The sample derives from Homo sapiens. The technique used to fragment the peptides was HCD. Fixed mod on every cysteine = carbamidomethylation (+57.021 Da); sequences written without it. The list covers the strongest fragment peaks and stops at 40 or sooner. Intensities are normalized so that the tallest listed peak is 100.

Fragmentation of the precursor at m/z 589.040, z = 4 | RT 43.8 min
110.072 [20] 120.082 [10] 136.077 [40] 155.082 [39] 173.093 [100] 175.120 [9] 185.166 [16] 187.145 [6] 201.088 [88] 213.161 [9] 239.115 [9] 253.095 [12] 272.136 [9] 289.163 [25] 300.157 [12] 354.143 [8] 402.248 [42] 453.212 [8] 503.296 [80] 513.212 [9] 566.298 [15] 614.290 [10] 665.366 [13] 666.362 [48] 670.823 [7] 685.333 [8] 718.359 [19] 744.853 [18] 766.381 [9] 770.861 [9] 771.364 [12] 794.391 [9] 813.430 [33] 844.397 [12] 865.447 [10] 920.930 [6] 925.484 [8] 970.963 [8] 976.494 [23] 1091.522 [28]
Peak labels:
* 173.093 = a2
* 201.088 = b2
* 503.296 = y4
* 666.362 = y5
* 402.248 = y3
* 136.077 = imm(Y)
* 813.430 = y6
* 1091.522 = y8
* 289.163 = y2
* 976.494 = y7
* 110.072 = imm(H)
* 718.359 = y17 3+
* 744.853 = y11 2+
* 185.166 = internal VL-CO
* 300.157 = b3
* 844.397 = b14 2+
* 253.095 = internal HD
* 771.364 = b13 2+ isotope
* 120.082 = imm(F)
* 865.447 = b8
* 766.381 = b7
* 770.861 = b13 2+
* 239.115 = internal TH
* 175.120 = y1
* 794.391 = y12 2+
* 513.212 = internal PYHD
* 272.136 = y2-NH3
* 213.161 = internal VL
* 685.333 = y16 3+
* 970.963 = y15 2+
* 354.143 = internal THD
* 453.212 = internal THDV
Call: AEVLTHDVPYHDYFYTINR
Confidence: 99%
Other candidates: none
Modifications: none
Monoisotopic mass: 2352.1175 Da
Intensity explained: 88%
Protein: Protein Aster-B (GRAMD1B, Q3KR37)
Taxon: Homo sapiens